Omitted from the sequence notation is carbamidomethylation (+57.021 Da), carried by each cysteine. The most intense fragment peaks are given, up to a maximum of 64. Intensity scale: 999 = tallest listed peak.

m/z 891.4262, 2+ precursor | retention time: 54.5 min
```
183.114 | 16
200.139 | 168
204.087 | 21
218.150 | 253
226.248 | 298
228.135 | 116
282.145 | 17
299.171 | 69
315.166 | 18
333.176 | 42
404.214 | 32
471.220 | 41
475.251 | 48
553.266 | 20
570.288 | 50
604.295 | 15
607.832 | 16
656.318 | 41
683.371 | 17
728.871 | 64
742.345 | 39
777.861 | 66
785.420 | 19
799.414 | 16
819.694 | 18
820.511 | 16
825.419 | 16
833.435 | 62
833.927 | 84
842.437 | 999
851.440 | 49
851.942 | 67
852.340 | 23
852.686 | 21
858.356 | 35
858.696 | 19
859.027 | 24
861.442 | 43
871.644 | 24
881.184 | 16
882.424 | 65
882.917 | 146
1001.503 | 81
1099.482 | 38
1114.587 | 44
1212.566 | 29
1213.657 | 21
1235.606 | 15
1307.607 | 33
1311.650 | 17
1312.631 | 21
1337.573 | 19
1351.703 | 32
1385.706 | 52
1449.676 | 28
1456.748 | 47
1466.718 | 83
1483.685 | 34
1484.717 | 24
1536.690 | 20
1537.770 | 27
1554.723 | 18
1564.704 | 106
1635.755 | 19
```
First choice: NLAGDVIGT(ph)RTEAADAK
ID confidence: 0.95
Not ruled out: NLAGDVIGTRT(ph)EAADAK (0.05)
These differ only in where the modification sits.
Modifications: phosphorylation on T9 | Chemical formula: C70H121N22O30P | Error: +1.2 ppm | Intensity explained: 77% | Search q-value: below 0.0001 | Precursor neutral mass: 1780.838 Da
Peak identities, assuming the first:
* 218.150 = y2
* 333.176 = y3
* 404.214 = y4
* 475.251 = y5
* 604.295 = y6
* 861.442 = y8
* 1099.482 = y10
* 1212.566 = y11
* 1311.650 = y12
* 656.318 = y12^2
* 1483.685 = y14
* 742.345 = y14^2
* 1554.723 = y15
* 777.861 = y15^2
* 228.135 = b2
* 299.171 = b3
* 471.220 = b5
* 570.288 = b6
* 683.371 = b7
* 1307.607 = b12
* 1449.676 = b14
* 1564.704 = b15
* 1635.755 = b16
* 315.166 = y3-H2O
* 1001.503 = y10-H3PO4
* 1114.587 = y11-H3PO4
* 1213.657 = y12-H3PO4
* 1385.706 = y14-H3PO4
* 1456.748 = y15-H3PO4
* 1536.690 = y15-H2O
* 728.871 = y15-H3PO4^2
* 785.420 = y16-H3PO4^2
* 282.145 = b3-NH3
* 553.266 = b6-NH3
* 1351.703 = b14-H3PO4
* 1466.718 = b15-H3PO4
* 1537.770 = b16-H3PO4
* 200.139 = a2
* 842.437 = prec-H3PO4^2
* 882.424 = prec-H2O^2
* 882.917 = prec-NH3^2

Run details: Species: Arabidopsis thaliana. Phosphopeptides enriched by HAMMOC (hydroxy acid-modified metal oxide chromatography); label-free quantification by data-dependent acquisition on a Q Exactive. The sample: strain: Col-0; genotype: wild type; material: shoot; treatment: abscisic acid (ABA); dose: 50 µM; time: 90 min; extract: phosphopeptide enrichment (HAMMOC). Protein digestion was performed with trypsin. Instrument = Q Exactive; fragmentation = HCD.